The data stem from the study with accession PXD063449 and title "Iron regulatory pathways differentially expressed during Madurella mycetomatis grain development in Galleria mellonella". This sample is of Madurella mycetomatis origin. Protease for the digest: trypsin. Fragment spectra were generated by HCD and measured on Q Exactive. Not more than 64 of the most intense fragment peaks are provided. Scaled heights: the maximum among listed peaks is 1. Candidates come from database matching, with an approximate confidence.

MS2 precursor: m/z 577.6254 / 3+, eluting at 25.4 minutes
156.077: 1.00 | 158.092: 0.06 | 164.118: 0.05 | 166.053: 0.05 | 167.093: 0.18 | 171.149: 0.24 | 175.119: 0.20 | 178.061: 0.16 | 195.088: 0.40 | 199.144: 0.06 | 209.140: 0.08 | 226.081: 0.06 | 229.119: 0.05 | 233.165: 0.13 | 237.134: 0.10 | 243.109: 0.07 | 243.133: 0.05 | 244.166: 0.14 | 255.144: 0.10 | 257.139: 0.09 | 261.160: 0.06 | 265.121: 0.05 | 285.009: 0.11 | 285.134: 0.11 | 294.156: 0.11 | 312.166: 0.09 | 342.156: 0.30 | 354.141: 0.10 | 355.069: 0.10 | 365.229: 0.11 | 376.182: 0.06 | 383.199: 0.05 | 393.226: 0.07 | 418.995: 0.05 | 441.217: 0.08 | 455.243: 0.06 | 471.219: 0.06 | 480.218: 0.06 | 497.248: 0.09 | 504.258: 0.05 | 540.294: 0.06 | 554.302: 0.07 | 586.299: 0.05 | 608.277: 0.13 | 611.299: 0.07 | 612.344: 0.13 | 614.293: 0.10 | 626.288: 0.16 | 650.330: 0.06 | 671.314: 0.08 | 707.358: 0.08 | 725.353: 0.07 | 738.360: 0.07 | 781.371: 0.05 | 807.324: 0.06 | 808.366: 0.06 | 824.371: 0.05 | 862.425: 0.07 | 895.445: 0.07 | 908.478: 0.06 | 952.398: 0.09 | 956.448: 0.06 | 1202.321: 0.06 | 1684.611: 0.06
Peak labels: y1 = 156.077, a2 = 171.149, b2 = 199.144, y2-H2O = 237.134, internal-NAG = 243.109, y2 = 255.144, y3-H2O = 294.156, y3 = 312.166, internal-GHF = 342.156, internal-SEH = 354.141, a4 = 365.229, y4 = 383.199, b4 = 393.226, internal-GHFI = 455.243, y5-NH3 = 480.218, y5 = 497.248, b5 = 540.294, y6-H2O = 608.277, y6 = 626.288, y7-H2O = 707.358, y7 = 725.353, y13²⁺ = 738.360, y8 = 862.425
Best hit: VVGHFISEHVENAGVH
Assignment confidence: 99%
Modified residues: none; Error: +0.4 ppm; Backbone bonds with an ion: 12 of 15; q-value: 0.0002; Residues the ladder does not order: I6-E8